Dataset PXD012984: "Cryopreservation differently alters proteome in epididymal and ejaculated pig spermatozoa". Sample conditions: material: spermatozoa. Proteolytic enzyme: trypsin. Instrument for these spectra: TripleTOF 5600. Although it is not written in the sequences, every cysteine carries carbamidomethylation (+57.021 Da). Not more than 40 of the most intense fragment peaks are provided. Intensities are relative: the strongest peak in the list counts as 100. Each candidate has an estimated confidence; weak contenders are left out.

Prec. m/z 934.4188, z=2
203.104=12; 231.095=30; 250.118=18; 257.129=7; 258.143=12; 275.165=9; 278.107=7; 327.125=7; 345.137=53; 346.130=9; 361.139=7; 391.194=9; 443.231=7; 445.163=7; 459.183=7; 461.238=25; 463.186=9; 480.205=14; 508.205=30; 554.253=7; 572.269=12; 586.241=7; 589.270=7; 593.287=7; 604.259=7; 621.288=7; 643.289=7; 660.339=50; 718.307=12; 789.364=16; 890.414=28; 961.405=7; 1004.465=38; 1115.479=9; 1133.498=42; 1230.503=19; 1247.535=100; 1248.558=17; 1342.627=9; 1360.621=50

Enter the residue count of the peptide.
A total of 16 residues.

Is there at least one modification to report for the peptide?
No modifications to list.

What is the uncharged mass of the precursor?
1866.823 Da, obtained as 2 × (m/z − 1.00728).

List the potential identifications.
1. TENYINENTEAQGEQK	very high, 99%

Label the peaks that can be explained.
mz,ion
203.104,a(2)
231.095,b(2)
258.143,y(2)-NH3
275.165,y(2)
327.125,b(3)-H2O
345.137,b(3)
391.194,internal NYI
443.231,y(4)-H2O
459.183,internal NENT
461.238,y(4)
480.205,a(4)
508.205,b(4)
572.269,y(5)-NH3
593.287,a(5)
604.259,b(5)-NH3
621.288,b(5)
643.289,y(6)-NH3
660.339,y(6)
718.307,b(6)-NH3
789.364,y(7)
890.414,y(8)
961.405,b(8)-NH3
1004.465,y(9)
1115.479,y(10)-H2O
1133.498,y(10)
1230.503,y(11)-NH3
1247.535,y(11)
1342.627,y(12)-H2O
1360.621,y(12)

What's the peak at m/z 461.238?
m/z 461.238 is due to y(4), that is, the last 4 residues (GEQK), charge 1+.

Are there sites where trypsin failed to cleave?
There are none.